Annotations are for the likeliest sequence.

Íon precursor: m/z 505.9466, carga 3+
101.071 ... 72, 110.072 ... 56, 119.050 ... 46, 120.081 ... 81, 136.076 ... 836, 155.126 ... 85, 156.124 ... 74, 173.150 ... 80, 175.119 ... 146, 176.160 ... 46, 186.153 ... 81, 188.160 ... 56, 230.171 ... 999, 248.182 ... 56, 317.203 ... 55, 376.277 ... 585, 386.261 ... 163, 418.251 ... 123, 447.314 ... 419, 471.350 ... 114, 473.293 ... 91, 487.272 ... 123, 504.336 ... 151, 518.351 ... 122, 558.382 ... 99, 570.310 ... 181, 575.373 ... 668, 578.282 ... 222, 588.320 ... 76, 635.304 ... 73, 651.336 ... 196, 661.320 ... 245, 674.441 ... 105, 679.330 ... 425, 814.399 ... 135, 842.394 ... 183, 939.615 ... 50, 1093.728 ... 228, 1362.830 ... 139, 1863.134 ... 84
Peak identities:
m/z 376.28: y1 +K(+229.16)
m/z 447.31: y2 +A
m/z 518.35: y3 +A
m/z 575.37: y4 +G
m/z 674.44: y5 +V
m/z 317.20: b1 +(+229.16)-S
m/z 418.25: b2 +T
m/z 578.28: b3 +C(+57.02)
m/z 679.33: b4 +T
m/z 842.39: b5 +Y
m/z 661.32: b4-H2O
m/z 651.34: a4
m/z 814.40: a5
m/z 136.08: imm. Y
m/z 230.17: tag ion
Possible sequences:
- (+229.16)-STC(+57.02)TYVGAAK(+229.16) 0.99
Formula: C60[13C]8H112N14[15N]2O20S | Mass error: +0.7 ppm | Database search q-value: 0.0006 | Order taken from the database: none

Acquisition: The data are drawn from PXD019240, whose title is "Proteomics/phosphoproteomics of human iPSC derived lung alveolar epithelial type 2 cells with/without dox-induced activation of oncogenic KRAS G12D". Material from Homo sapiens was analysed. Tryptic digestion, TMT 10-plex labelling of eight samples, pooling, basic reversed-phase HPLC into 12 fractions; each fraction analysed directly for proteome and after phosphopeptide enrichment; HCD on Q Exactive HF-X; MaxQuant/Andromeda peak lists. Conditions of this sample: strain: iPSC line with NKX2-1 GFP and SFTPC tdTomato reporters; material: iPSC-derived alveolar epithelial type 2 cells; genotype: doxycycline-inducible KRAS G12D in AAVS1; extract: whole proteome; tmt mix: doxycycline vs vehicle. The proteins underwent trypsin digestion. The instrument in this experiment was Q Exactive HF-X. Processing: isotope clusters collapsed and converted to charge 1; other peaks left as measured.